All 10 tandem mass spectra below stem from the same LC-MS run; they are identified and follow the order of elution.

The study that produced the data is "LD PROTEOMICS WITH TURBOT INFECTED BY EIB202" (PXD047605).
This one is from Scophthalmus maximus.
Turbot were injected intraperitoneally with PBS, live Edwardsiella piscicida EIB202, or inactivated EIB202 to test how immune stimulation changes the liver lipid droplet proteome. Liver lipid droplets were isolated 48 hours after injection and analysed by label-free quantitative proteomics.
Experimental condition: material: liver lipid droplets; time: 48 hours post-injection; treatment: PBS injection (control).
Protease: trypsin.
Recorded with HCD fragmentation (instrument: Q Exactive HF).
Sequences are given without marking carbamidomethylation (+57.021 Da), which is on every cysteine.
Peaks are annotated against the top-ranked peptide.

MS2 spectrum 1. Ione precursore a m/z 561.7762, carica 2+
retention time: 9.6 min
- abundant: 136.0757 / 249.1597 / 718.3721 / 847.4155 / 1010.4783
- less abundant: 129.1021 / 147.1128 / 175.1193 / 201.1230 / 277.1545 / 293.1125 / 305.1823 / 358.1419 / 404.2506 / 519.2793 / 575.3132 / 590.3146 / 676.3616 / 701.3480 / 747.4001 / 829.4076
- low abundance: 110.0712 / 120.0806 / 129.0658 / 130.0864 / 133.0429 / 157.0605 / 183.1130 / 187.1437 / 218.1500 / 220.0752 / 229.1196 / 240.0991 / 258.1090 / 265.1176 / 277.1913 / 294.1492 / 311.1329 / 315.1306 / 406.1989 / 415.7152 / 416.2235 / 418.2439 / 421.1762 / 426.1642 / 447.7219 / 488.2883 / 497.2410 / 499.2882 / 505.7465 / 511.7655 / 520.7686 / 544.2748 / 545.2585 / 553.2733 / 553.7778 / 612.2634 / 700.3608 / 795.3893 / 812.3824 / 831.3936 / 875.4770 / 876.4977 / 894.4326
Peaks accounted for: {"175.1193": "y1", "488.2883": "y4", "575.3132": "y5", "676.3616": "y6", "747.4001": "y7", "894.4326": "y8", "447.7219": "y8²⁺", "229.1196": "b2", "358.1419": "b3-H2O", "201.1230": "a2", "553.2733": "prec-NH3²⁺"}
Proposed peptide: EVM(ox)ATSDVVR [probable, 90%]
Elemental formula: C45H79N13O18S
Calculated monoisotopic mass: 1121.5387 Da
Measured neutral mass: 1121.538 Da
Residues the ladder does not order: E1-V2, D7-V9

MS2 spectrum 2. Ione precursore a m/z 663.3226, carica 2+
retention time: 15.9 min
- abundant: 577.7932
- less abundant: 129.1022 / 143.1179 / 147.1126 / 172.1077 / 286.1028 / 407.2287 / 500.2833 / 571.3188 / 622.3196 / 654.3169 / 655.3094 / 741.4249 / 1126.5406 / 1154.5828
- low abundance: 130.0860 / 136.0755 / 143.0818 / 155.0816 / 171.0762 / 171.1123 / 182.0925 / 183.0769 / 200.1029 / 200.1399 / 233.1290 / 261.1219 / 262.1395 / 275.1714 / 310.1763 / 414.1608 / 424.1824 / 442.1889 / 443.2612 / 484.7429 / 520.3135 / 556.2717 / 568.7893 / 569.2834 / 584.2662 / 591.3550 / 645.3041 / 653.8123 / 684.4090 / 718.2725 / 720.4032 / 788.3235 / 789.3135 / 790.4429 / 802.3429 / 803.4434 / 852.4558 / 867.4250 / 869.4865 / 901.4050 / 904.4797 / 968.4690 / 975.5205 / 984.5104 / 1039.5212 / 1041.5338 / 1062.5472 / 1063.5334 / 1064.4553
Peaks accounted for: {"147.1126": "y1", "310.1763": "y2", "407.2287": "y3", "520.3135": "y4", "591.3550": "y5", "720.4032": "y6", "867.4250": "y7", "968.4690": "y8", "484.7429": "y8²⁺", "1039.5212": "y9", "1126.5406": "y10", "200.1029": "b2", "129.1022": "y1-H2O", "130.0860": "y1-NH3", "904.4797": "y8-CH4SO", "975.5205": "y9-CH4SO", "1062.5472": "y10-CH4SO", "182.0925": "b2-H2O", "183.0769": "b2-NH3", "442.1889": "b5-NH3", "718.2725": "b7-NH3", "788.3235": "b8-H2O", "789.3135": "b8-NH3", "901.4050": "b9-H2O", "172.1077": "a2", "654.3169": "prec-H2O²⁺", "136.0755": "immonium Y"}
Proposed peptide: QASATM(ox)EALPYK [confident, 99%]
Elemental formula: C57H92N14O20S
Calculated monoisotopic mass: 1324.6333 Da
Measured neutral mass: 1324.631 Da
Residues the ladder does not order: Q1-A2

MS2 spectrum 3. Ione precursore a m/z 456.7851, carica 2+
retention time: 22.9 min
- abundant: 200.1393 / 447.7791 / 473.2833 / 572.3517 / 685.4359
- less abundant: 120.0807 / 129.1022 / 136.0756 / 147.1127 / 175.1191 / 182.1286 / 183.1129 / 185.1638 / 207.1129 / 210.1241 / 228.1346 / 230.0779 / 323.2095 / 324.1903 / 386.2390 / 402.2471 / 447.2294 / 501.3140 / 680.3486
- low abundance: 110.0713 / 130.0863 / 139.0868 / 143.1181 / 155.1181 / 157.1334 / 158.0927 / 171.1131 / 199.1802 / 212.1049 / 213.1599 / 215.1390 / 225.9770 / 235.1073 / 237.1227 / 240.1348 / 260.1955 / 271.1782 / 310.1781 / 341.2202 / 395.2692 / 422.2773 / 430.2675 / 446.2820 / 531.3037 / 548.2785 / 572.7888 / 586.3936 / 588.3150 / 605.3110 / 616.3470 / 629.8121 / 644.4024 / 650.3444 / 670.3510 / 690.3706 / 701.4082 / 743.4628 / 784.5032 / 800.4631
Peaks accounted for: {"175.1191": "y1", "402.2471": "y4", "473.2833": "y5", "572.3517": "y6", "685.4359": "y7", "784.5032": "y8", "228.1346": "b2", "341.2202": "b3", "158.0927": "y1-NH3", "271.1782": "y2-NH3", "210.1241": "b2-H2O", "323.2095": "b3-H2O", "324.1903": "b3-NH3", "422.2773": "b4-H2O", "200.1393": "a2", "447.7791": "prec-H2O²⁺", "143.1181": "int(VA-CO)", "171.1131": "int(VA)", "185.1638": "int(VL-CO)", "213.1599": "int(VL)"}
Proposed peptide: QVLVAGGLR [confident, 99%]
Elemental formula: C40H73N13O11
Calculated monoisotopic mass: 911.5553 Da
Measured neutral mass: 911.556 Da
Residues the ladder does not order: G6-L8

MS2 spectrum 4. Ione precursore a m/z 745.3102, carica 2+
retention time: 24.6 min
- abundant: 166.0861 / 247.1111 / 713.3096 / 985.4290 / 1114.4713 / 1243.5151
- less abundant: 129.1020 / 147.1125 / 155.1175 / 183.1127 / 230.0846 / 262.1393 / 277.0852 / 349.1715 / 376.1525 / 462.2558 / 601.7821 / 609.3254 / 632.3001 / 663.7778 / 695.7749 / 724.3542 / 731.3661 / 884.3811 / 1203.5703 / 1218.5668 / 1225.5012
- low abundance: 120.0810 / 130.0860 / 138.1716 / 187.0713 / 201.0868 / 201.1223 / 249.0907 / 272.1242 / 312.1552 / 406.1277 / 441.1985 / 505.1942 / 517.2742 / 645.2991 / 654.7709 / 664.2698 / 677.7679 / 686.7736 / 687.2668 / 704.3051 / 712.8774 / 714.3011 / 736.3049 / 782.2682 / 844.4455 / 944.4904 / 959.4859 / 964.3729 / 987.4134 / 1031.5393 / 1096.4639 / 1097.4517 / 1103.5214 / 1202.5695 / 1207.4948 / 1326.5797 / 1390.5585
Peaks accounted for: {"147.1125": "y1", "262.1393": "y2", "349.1715": "y3", "462.2558": "y4", "609.3254": "y5", "724.3542": "y6", "884.3811": "y7", "985.4290": "y8", "1114.4713": "y9", "1243.5151": "y10", "1390.5585": "y11", "695.7749": "y11²⁺", "247.1111": "b2", "376.1525": "b3", "505.1942": "b4", "129.1020": "y1-H2O", "130.0860": "y1-NH3", "1096.4639": "y9-H2O", "1097.4517": "y9-NH3", "1225.5012": "y10-H2O", "663.7778": "y11-CH4SO²⁺", "686.7736": "y11-H2O²⁺", "687.2668": "y11-NH3²⁺", "183.1127": "b2-CH4SO", "312.1552": "b3-CH4SO", "441.1985": "b4-CH4SO", "964.3729": "b8-CH4SO", "713.3096": "prec-CH4SO²⁺", "736.3049": "prec-H2O²⁺", "201.1223": "int(LS)", "249.0907": "int(M(ox)E-CO)", "277.0852": "int(M(ox)E)", "406.1277": "int(M(ox)EE)", "120.0810": "immonium F"}
Proposed peptide: VM(ox)EETCDFLSDK [confident, 99%]
Elemental formula: C61H96N14O25S2
Calculated monoisotopic mass: 1488.6112 Da
Measured neutral mass: 1488.606 Da
Residues the ladder does not order: none

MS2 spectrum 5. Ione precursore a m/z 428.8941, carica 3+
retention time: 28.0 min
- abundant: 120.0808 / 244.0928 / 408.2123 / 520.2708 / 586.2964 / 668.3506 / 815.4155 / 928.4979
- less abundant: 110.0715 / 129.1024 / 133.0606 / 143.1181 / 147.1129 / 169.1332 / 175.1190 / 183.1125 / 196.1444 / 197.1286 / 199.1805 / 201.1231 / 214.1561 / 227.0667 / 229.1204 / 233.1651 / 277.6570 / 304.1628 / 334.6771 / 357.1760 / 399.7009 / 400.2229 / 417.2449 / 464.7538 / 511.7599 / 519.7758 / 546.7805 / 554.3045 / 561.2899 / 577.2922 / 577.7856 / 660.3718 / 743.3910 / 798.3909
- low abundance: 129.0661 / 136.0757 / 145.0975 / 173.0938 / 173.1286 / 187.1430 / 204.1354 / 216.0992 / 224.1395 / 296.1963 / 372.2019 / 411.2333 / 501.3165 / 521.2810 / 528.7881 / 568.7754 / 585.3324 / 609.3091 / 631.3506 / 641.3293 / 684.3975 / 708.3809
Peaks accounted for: {"175.1190": "y1", "304.1628": "y2", "417.2449": "y3", "554.3045": "y4", "277.6570": "y4²⁺", "668.3506": "y5", "334.6771": "y5²⁺", "815.4155": "y6", "408.2123": "y6²⁺", "928.4979": "y7", "464.7538": "y7²⁺", "528.7881": "y8²⁺", "586.2964": "y9²⁺", "229.1204": "b2", "357.1760": "b3", "400.2229": "y3-NH3", "798.3909": "y6-NH3", "399.7009": "y6-NH3²⁺", "519.7758": "y8-H2O²⁺", "520.2708": "y8-NH3²⁺", "577.2922": "y9-H2O²⁺", "577.7856": "y9-NH3²⁺", "546.7805": "b9-H2O²⁺", "201.1231": "a2", "216.0992": "int(DQ-CO)", "244.0928": "int(DQ)", "110.0715": "immonium H", "120.0808": "immonium F"}
Proposed peptide: IDQIFNHLER [confident, 99%]
Elemental formula: C57H89N17O17
Calculated monoisotopic mass: 1283.6622 Da
Measured neutral mass: 1283.660 Da
Residues the ladder does not order: none

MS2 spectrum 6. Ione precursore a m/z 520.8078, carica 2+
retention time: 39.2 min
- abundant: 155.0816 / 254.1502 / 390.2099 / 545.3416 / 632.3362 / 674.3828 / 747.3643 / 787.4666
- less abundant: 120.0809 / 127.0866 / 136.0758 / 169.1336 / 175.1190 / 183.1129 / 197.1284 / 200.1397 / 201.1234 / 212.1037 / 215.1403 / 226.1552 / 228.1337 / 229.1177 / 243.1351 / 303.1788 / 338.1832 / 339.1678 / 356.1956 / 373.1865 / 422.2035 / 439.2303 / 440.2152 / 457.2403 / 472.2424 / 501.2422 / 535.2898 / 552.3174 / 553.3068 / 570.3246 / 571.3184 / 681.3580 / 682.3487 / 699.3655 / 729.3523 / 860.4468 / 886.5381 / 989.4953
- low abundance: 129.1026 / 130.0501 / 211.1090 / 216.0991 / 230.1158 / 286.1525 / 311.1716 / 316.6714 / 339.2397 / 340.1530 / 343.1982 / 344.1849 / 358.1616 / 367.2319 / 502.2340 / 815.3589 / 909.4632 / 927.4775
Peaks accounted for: {"175.1190": "y1", "545.3416": "y5", "674.3828": "y6", "787.4666": "y7", "886.5381": "y8", "155.0816": "b2", "254.1502": "b3", "367.2319": "b4", "127.0866": "a2", "226.1552": "a3", "339.2397": "a4"}
Proposed peptide: GPVLESLVAR [confident, 99%]
Elemental formula: C46H81N13O14
Calculated monoisotopic mass: 1039.6026 Da
Measured neutral mass: 1039.601 Da
Residues the ladder does not order: G1-P2, S6-A9
Another precursor seems to contribute: QVQTLEIDLESQR (3+), giving b2 228.1337, y2 303.1788, b3 356.1956, y3 390.2099, b4 457.2403, b5 570.3246, y5 632.3362, b6 699.3655, y6 747.3643, y7 860.4468, b8 927.4775, y8 989.4953

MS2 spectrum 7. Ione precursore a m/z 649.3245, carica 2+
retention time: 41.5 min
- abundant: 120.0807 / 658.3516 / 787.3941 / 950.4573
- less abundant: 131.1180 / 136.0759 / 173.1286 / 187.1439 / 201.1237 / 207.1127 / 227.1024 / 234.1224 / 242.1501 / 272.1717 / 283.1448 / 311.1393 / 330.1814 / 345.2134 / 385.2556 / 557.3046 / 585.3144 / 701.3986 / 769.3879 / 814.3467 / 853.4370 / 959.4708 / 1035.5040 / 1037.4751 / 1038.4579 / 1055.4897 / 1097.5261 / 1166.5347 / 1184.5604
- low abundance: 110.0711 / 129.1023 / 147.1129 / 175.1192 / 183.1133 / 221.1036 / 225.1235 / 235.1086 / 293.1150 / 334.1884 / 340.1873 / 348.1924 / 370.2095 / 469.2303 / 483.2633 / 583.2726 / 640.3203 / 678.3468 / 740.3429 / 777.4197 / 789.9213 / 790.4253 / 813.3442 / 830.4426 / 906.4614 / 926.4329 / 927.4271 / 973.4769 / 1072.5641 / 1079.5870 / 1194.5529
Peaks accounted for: {"175.1192": "y1", "272.1717": "y2", "385.2556": "y3", "557.3046": "y5", "658.3516": "y6", "787.3941": "y7", "950.4573": "y8", "1097.5261": "y9", "1184.5604": "y10", "201.1237": "b2", "348.1924": "b3", "769.3879": "y7-H2O", "183.1133": "b2-H2O", "330.1814": "b3-H2O", "173.1286": "a2", "640.3203": "prec-H2O²⁺", "207.1127": "int(SF-CO)", "235.1086": "int(SF)", "283.1448": "int(FY-CO)", "293.1150": "int(YE)", "311.1393": "int(FY)", "120.0807": "immonium F", "136.0759": "immonium Y"}
Proposed peptide: LSFYETGDLPR [confident, 99%]
Elemental formula: C59H88N14O19
Calculated monoisotopic mass: 1296.6350 Da
Measured neutral mass: 1296.634 Da
Residues the ladder does not order: G7-D8
Another precursor seems to contribute: NFEEVAFDPTK (2+), giving y1 147.1129, y3 345.2134, y6 678.3468, y7 777.4197, y8 906.4614, y9 1035.5040

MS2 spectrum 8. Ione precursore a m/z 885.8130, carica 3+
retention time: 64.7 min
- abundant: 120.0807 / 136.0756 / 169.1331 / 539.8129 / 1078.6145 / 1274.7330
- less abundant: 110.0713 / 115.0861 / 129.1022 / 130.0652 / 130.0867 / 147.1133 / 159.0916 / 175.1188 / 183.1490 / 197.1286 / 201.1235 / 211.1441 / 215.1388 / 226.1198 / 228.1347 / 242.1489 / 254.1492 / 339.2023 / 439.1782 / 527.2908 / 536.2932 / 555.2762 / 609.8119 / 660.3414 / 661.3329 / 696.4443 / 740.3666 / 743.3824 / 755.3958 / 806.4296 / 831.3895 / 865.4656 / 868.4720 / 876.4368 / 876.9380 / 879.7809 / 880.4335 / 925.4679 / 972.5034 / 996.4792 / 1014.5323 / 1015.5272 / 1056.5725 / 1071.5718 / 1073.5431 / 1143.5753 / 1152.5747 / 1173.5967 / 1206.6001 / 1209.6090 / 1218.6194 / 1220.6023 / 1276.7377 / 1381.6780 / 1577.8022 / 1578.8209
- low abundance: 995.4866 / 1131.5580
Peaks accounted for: {"147.1133": "y1", "555.2762": "y5", "755.3958": "y7", "868.4720": "y8", "1078.6145": "y10", "539.8129": "y10²⁺", "1274.7330": "y12", "696.4443": "b7", "1071.5718": "b12", "536.2932": "b12²⁺", "1218.6194": "b13", "609.8119": "b13²⁺", "1381.6780": "b14", "1577.8022": "b16", "129.1022": "y1-H2O", "130.0867": "y1-NH3", "120.0807": "b3-H2O²⁺", "339.2023": "b4-NH3", "527.2908": "b12-H2O²⁺", "169.1331": "int(PV-CO)", "183.1490": "int(PL-CO)", "197.1286": "int(PV)", "201.1235": "int(IS)", "211.1441": "int(PL)", "215.1388": "int(LT)", "228.1347": "int(LN)", "136.0756": "immonium Y"}
Proposed peptide: KGAVLNISSGSGM(ox)YPVPLLTVYSASK [probable, 90%]
Elemental formula: C119H195N29O37S
Calculated monoisotopic mass: 2654.3989 Da
Measured neutral mass: 2654.417 Da
Residues the ladder does not order: K1-I7, S8-G12, P15-V16, P17-L18, T20-V21, Y22-S25

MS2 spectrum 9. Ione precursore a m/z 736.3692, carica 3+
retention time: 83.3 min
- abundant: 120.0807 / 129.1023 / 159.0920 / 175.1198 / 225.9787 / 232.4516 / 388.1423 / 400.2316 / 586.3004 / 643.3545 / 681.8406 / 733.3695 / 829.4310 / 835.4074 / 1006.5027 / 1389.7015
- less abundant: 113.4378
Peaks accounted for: {"175.1198": "y1", "400.2316": "y3", "586.3004": "y4", "733.3695": "y5", "1006.5027": "y7", "643.3545": "b5", "829.4310": "b6", "120.0807": "immonium F", "159.0920": "immonium W"}
Proposed peptide: REPLFWPFQCLFWPQR [probable, 90%]
Elemental formula: C108H147N27O22S
Calculated monoisotopic mass: 2206.0935 Da
Measured neutral mass: 2206.086 Da
Residues the ladder does not order: R1-F5, P7-Q9, C10-L11, P14-Q15

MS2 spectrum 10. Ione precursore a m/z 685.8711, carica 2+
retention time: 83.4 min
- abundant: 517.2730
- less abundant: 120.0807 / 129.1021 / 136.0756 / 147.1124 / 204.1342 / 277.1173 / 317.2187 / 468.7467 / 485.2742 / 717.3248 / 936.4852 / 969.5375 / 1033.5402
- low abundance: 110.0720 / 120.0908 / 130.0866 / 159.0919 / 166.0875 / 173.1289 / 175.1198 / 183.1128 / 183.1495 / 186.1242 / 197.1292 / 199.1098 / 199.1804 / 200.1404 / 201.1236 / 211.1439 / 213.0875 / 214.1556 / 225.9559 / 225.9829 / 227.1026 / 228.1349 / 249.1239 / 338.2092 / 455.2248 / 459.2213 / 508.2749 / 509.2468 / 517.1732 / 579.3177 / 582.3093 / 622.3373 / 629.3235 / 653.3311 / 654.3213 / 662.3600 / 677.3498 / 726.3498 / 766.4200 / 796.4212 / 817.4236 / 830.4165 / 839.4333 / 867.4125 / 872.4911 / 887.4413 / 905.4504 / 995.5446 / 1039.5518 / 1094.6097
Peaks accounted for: {"147.1124": "y1", "204.1342": "y2", "317.2187": "y3", "579.3177": "y5", "726.3498": "y6", "839.4333": "y7", "936.4852": "y8", "468.7467": "y8²⁺", "1033.5402": "y9", "517.2730": "y9²⁺", "338.2092": "b3", "129.1021": "y1-H2O", "130.0866": "y1-NH3", "186.1242": "y2-H2O", "872.4911": "y8-CH4SO", "969.5375": "y9-CH4SO", "485.2742": "y9-CH4SO²⁺", "197.1292": "a2", "183.1495": "int(LP-CO)", "211.1439": "int(LP)", "717.3248": "int(PPLM(ox)FD)", "120.0807": "immonium F"}
Proposed peptide: (pyro)-QILPPLM(ox)FDIGK [confident, 99%]
Elemental formula: C65H103N13O17S
Calculated monoisotopic mass: 1369.7316 Da
Measured neutral mass: 1369.728 Da
Residues the ladder does not order: Q1-L3, F8-D9